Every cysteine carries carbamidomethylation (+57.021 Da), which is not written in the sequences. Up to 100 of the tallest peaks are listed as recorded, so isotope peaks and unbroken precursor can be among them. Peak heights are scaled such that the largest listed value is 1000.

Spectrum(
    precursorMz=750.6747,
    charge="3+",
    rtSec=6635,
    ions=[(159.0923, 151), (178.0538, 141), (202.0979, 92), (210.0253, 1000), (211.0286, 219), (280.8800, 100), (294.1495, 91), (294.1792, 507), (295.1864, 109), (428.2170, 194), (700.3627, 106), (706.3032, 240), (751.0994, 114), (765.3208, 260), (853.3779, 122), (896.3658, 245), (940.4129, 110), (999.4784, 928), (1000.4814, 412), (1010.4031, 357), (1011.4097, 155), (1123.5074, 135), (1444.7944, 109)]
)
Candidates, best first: {"KGDDYWMNLQPSDKYDFK": "90%"}
Modifications: none
Error: -3.4 ppm
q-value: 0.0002
Protein: 30s ribosomal protein S17-like protein (LtaPh_3538600, A0A640KTH7)
Neutral mass: 2249.002 Da
Residues whose order the peaks leave open: K1-W6, P11-D13, K14-D16, F17-K18
Fragment ions:
- 159.0923: imm. W
- 294.1792: y2
- 428.2170: internal-PSDK
- 700.3627: y5
- 706.3032: internal-PSDKYD
- 765.3208: b6
- 896.3658: b7
- 999.4784: y8
- 1000.4814: y8 iso1
- 1010.4031: b8
- 1011.4097: b8 iso1
- 1123.5074: b9

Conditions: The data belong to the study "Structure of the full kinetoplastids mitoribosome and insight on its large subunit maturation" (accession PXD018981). The study covers Leishmania tarentolae and Trypanosoma cruzi cruzi. The peptides come from proteins digested with trypsin. Data acquired on Q Exactive.